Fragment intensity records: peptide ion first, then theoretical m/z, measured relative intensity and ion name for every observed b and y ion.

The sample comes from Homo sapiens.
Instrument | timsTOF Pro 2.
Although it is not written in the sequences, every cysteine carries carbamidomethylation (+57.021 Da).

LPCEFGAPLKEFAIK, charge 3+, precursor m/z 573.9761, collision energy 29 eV
331.2340 10 y3+
371.1747 77 b3+
424.7657 86 y7++
473.2920 31 y8++
478.3024 71 y4+
500.2173 24 b4+
508.8106 100 y9++
537.3213 35 y10++
607.3450 29 y5+
610.8555 44 y11++
675.3768 18 y12++
704.3073 67 b6+
735.4399 47 y6+
755.3922 99 y13++
775.3444 11 b7+
803.9185 79 y14++
848.5240 11 y7+
872.3971 27 b8+
945.5768 74 y8+
1016.6139 54 y9+
1220.7037 44 y11+

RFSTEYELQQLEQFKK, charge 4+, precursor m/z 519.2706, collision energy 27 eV
304.1768 51 b2+
391.2088 25 b3+
396.7343 48 y6++
422.2762 10 y3+
460.7636 58 y7++
492.2565 57 b4+
550.3348 13 y4+
581.3350 39 y9++
621.2991 50 b5+
645.8563 85 y10++
679.3774 22 y5+
727.3879 23 y11++
784.3624 32 b6+
792.4614 100 y6+
913.4050 42 b7+
920.5200 49 y7+
1048.5786 25 y8+
1161.6626 61 y9+

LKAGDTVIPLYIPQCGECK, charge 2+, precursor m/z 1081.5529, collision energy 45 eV
313.2234 17 b3+
485.2718 44 b5+
493.2075 30 y4+
586.3195 52 b6+
653.2382 47 y5+
685.3879 100 b7+
798.4720 18 b8+
878.3495 70 y7+
991.4336 17 y8+
1154.4969 70 y9+
1171.6721 17 b11+
1284.7562 73 b12+
1364.6337 56 y11+
1477.7178 32 y12+